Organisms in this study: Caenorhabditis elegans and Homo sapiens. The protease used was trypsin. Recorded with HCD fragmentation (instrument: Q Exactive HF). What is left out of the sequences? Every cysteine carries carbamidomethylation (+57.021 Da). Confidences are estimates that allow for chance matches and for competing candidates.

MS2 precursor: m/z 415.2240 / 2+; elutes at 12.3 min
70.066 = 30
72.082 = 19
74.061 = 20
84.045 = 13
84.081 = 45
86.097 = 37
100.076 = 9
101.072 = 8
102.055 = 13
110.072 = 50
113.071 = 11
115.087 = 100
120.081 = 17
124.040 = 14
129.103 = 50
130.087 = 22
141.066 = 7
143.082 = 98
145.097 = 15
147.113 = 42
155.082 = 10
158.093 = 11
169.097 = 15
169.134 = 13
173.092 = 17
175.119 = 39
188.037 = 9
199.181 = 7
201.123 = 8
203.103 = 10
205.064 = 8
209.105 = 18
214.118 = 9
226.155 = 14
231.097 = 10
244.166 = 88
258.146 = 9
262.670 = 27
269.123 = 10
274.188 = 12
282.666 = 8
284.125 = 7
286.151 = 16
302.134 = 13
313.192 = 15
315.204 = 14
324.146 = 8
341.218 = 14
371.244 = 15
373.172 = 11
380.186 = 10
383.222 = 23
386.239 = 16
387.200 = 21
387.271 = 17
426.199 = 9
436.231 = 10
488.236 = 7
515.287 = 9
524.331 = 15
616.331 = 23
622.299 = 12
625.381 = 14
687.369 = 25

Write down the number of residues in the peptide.
9 residues.

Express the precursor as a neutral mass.
828.433 Da. Working: subtract the proton mass 1.00728 from the m/z, then multiply by 2.

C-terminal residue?
Lysine, K.

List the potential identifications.
AAATEAAPK, 99%

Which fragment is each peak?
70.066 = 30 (P immonium)
72.082 = 19 (?)
74.061 = 20 (T immonium)
84.045 = 13 (E-H2O immonium)
84.081 = 45 (K-NH3 immonium)
86.097 = 37 (?)
100.076 = 9 (?)
101.072 = 8 (?)
102.055 = 13 (E immonium)
110.072 = 50 (?)
113.071 = 11 (?)
115.087 = 100 (a2)
120.081 = 17 (?)
124.040 = 14 (?)
129.103 = 50 (y1-H2O)
130.087 = 22 (y1-NH3)
141.066 = 7 (?)
143.082 = 98 (b2)
145.097 = 15 (?)
147.113 = 42 (y1)
155.082 = 10 (?)
158.093 = 11 (?)
169.097 = 15 (?)
169.134 = 13 (?)
173.092 = 17 (?)
175.119 = 39 (?)
188.037 = 9 (?)
199.181 = 7 (?)
201.123 = 8 (?)
203.103 = 10 (?)
205.064 = 8 (?)
209.105 = 18 (?)
214.118 = 9 (b3)
226.155 = 14 (y2-H2O)
231.097 = 10 (?)
244.166 = 88 (y2)
258.146 = 9 (y5²⁺)
262.670 = 27 (?)
269.123 = 10 (?)
274.188 = 12 (?)
282.666 = 8 (?)
284.125 = 7 (int ATE-H2O)
286.151 = 16 (?)
302.134 = 13 (int ATE)
313.192 = 15 (?)
315.204 = 14 (y3)
324.146 = 8 (?)
341.218 = 14 (?)
371.244 = 15 (?)
373.172 = 11 (int AATE)
380.186 = 10 (?)
383.222 = 23 (?)
386.239 = 16 (y4)
387.200 = 21 (?)
387.271 = 17 (?)
426.199 = 9 (b5-H2O)
436.231 = 10 (?)
488.236 = 7 (?)
515.287 = 9 (y5)
524.331 = 15 (?)
616.331 = 23 (y6)
622.299 = 12 (?)
625.381 = 14 (?)
687.369 = 25 (y7)

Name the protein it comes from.
Histone H1.5 (hil-5, O01833, Caenorhabditis elegans), residues 193 to 201.